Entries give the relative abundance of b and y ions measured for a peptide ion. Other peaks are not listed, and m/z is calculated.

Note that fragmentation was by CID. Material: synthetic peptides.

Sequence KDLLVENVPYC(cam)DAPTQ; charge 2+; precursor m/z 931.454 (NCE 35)
345.177 13 y3
357.213 1 b3
416.214 3 y4
470.297 3 b4
569.366 15 b5
691.272 4 y6
698.408 6 b6
759.369 1 b13^2+
807.895 1 b14^2+
812.451 6 b7
854.335 2 y7
858.419 10 b15^2+
911.520 100 b8
951.388 97 y8
1008.572 2 b9
1050.456 9 y9
1164.499 7 y10
1171.636 7 b10
1293.542 20 y11
1331.666 5 b11
1392.610 5 y12
1446.693 6 b12
1505.694 1 y13
1517.730 38 b13

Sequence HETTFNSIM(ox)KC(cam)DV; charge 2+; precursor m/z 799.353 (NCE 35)
267.109 10 b2
368.156 3 b3
393.144 8 y3
469.204 2 b4
521.239 14 y4
616.273 6 b5
668.274 16 y5
683.300 24 b11^2+
730.315 14 b6
740.813 100 b12^2+
781.358 29 y6
817.348 5 b7
868.390 8 y7
930.432 14 b8
982.433 8 y8
1077.467 21 b9
1129.502 3 y9
1205.562 16 b10
1230.549 6 y10
1331.597 24 y11
1460.640 6 y12

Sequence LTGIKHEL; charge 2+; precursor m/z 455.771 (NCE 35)
215.139 16 b2
261.145 2 y2
272.160 2 b3
325.703 1 b6^2+
348.706 27 y6^2+
385.245 4 b4
390.224 58 b7^2+
398.203 10 y3
399.229 100 y7^2+
513.340 1 b5
526.298 11 y4
639.382 3 y5
650.398 5 b6
696.404 51 y6
779.441 5 b7
797.452 14 y7

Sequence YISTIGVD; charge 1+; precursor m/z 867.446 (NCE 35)
277.155 9 b2
364.187 2 b3
403.219 9 y4
465.234 14 b4
504.266 16 y5
578.318 52 b5
591.298 27 y6
635.340 21 b6
734.408 100 b7

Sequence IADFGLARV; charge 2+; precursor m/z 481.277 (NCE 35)
185.128 27 b2
274.187 10 y2
300.155 24 b3
345.224 29 y3
389.216 4 y7^2+
422.737 100 b8^2+
447.224 14 b4
458.309 14 y4
504.245 6 b5
515.330 48 y5
617.329 7 b6
662.398 16 y6
688.366 2 b7
777.425 28 y7
848.462 3 y8

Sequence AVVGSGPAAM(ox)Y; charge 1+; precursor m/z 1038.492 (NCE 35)
329.117 2 y2
400.154 4 y3
568.244 47 y5
625.265 44 y6
639.346 11 b8
710.383 38 b9
712.297 14 y7
769.319 100 y8
857.419 63 b10
868.387 91 y9

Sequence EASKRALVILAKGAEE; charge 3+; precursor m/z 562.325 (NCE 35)
201.087 2 b2
208.611 1 b4^2+
267.132 1 y5^2+
277.103 2 y2
286.661 3 b5^2+
288.119 5 b3
302.650 1 y6^2+
322.180 3 b6^2+
348.140 2 y3
359.193 3 y7^2+
378.722 9 b7^2+
405.162 9 y4
415.735 11 y8^2+
416.214 9 b4
428.256 30 b8^2+
465.269 3 y9^2+
484.798 46 b9^2+
521.811 5 y10^2+
533.257 25 y5
541.340 42 b10^2+
557.329 3 y11^2+
572.315 6 b5
576.859 13 b11^2+
604.294 84 y6
635.380 11 y12^2+
640.906 13 b12^2+
643.352 6 b6
669.417 12 b13^2+
699.427 17 y13^2+
704.935 26 b14^2+
717.378 100 y7
742.943 22 y14^2+
756.436 15 b7
769.457 68 b15^2+
778.462 20 y15^2+
830.462 46 y8
855.505 21 b8
929.530 11 y9
968.589 11 b9
1042.614 1 y10
1081.673 2 b10
1152.710 3 b11

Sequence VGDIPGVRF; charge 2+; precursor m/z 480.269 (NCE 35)
166.086 5 y1
272.124 20 b3
288.169 2 y5^2+
322.187 4 y2
344.711 1 y6^2+
385.208 38 b4
397.730 4 b8^2+
575.330 100 y5
638.351 2 b7
688.414 3 y6
794.452 11 b8
803.441 4 y7
860.462 2 y8

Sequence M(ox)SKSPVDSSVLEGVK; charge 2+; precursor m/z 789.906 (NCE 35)
235.075 2 b2
246.181 4 y2
303.203 7 y3
363.170 9 b3
381.179 7 b7^2+
409.735 1 y8^2+
432.245 9 y4
450.202 18 b4
468.211 2 b9^2+
517.745 2 b10^2+
545.329 8 y5
547.254 2 b5
565.309 4 y11^2+
574.287 3 b11^2+
608.825 6 y12^2+
638.808 3 b12^2+
644.398 5 y6
646.323 5 b6
667.319 6 b13^2+
672.872 27 y13^2+
716.388 7 y14^2+
731.430 6 y7
761.350 31 b7
818.462 41 y8
848.382 2 b8
933.489 15 y9
935.414 2 b9
1032.557 4 y10
1034.482 6 b10
1129.610 100 y11
1147.566 3 b11
1216.642 61 y12
1276.609 6 b12
1333.630 1 b13
1344.737 3 y13
1431.769 2 y14
1432.699 6 b14

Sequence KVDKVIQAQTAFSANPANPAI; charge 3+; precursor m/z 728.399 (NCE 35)
300.192 9 y3
414.235 1 y4
505.803 1 b9^2+
582.325 4 y6
591.846 2 b11^2+
665.380 4 b12^2+
683.445 1 b6
696.367 6 y7
708.896 1 b13^2+
744.414 2 b14^2+
801.436 15 b15^2+
854.437 2 y9
885.481 13 b17^2+
942.502 100 b18^2+
1026.547 14 b20^2+
1028.047 5 y20^2+